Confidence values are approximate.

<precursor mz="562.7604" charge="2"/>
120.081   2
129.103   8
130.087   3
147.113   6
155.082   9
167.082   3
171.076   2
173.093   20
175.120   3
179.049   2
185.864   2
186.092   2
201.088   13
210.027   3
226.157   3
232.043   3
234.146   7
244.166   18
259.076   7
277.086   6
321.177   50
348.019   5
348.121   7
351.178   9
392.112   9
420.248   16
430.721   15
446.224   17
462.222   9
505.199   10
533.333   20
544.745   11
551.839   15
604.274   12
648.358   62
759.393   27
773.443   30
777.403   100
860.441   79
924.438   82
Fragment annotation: y(1)+ 147.11; y(2)+ 234.15; y(3)+ 321.18; y(4)+ 420.25; y(5)+ 533.33; y(6)+ 648.36; y(7)+ 777.40; y(8)+ 924.44; b(2)+ 201.09; b(3)+ 348.12; y(1)-H2O+ 129.10; y(1)-NH3+ 130.09; y(7)-H2O+ 759.39; y(8)-CH4SO+ 860.44; a(2)+ 173.09; internal EM[Oxidation]-H2O 259.08; internal EM[Oxidation] 277.09; internal M[Oxidation]ED 392.11; internal M[Oxidation]EDL 505.20
Best candidate: AEM[Oxidation]EDLVSSK
Certainty: 0.99
Elemental formula: C45H77N11O20S; Theoretical neutral mass: 1123.5067 Da; Error: -0.4 ppm; Share of listed intensity explained: 75%; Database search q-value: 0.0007; Protein match: Myosin-11 (MYH11, P35749); Residues: 1511-1520; Organism: Homo sapiens; Residues the ladder does not order: A1-E2

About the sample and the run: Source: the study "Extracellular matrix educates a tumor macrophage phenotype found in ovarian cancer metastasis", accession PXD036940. Sample species: Homo sapiens. Decellularized tissue sections; ECM enriched, solubilized in 8 M urea, reduced, alkylated, Lys-C and trypsin digested; label-free nanoUPLC-MS/MS (Orbitrap), Mascot search. Conditions of this sample: clinical group: ovarian cancer metastasis; extract: ECM enrichment, urea solubilization, trypsin digest. Proteolysis was carried out with trypsin. Mass spectrometer: Q Exactive.